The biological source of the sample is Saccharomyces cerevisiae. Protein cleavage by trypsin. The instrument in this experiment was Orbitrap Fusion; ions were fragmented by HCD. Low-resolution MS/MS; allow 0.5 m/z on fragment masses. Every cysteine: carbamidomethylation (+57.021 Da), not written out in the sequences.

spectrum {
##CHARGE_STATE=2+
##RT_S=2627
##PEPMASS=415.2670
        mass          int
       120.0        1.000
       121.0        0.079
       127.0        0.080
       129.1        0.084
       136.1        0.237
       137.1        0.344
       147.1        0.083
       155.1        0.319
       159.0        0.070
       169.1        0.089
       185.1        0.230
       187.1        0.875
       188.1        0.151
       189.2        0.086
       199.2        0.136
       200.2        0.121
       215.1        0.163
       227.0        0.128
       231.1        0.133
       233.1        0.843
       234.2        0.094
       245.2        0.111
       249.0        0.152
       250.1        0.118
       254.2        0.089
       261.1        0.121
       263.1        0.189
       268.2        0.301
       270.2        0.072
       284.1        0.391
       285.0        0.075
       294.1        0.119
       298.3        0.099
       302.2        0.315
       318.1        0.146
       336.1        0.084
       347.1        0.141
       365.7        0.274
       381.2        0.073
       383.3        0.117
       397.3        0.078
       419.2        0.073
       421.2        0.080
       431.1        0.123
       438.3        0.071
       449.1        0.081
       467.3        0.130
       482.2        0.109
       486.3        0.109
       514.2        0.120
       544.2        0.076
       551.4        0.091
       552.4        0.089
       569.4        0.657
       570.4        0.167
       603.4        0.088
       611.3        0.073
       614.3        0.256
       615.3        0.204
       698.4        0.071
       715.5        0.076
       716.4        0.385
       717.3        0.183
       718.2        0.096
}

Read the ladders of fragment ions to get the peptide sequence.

The neutral mass is 828.519 Da for the 2+ precursor at m/z 415.2670.

Series: y; read from: C-terminus; start: water plus a proton (19.018):
y ion 155.1: +136.1 = a stretch of undetermined residues
y ion 268.2: +113.1 = L/I
y ion 381.2: +113.0 = L/I
y ion 482.2: +101.0 = T
y ion 569.4: +87.2 = S
y ion 716.4: +147.0 = F
Step from the final y ion to the whole peptide (MH+): 113.1 = L/I

In the b series, reading runs from the N-terminus and begins at a proton (1.007):
b2 261.1: +260.1 = a gap that could be E + M, or F + L/I, or L/I + M(+15.99), or P + Y
b4 449.1: +188.0 = a gap that could be G + M, or S + T
Delta (MH+ - H2O - last b): 362.4 = a stretch of undetermined residues

The steps fix LFSTLL[136.1 Da], where a mass stands for residues that they leave open. L stands for leucine or isoleucine, which have the same mass.

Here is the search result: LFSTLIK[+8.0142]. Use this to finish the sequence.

136.1 Da is K[+8.0142], whose residues add up to 136.109.
Whole peptide: calculated 828.520 Da, measured 828.519.

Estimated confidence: confident
Peak assignments:
Imm-F 120.0
a2 233.1
y5 569.4
y6 716.4
y1-H2O 137.1
y1 155.1
y2 268.2
y6 isotope 717.3
y5 isotope 570.4
b4-H2O 431.1
b2 261.1
y4 482.2
y5-H2O 551.4
b4 449.1
b5-H2O 544.2
y3 381.2
y6-H2O 698.4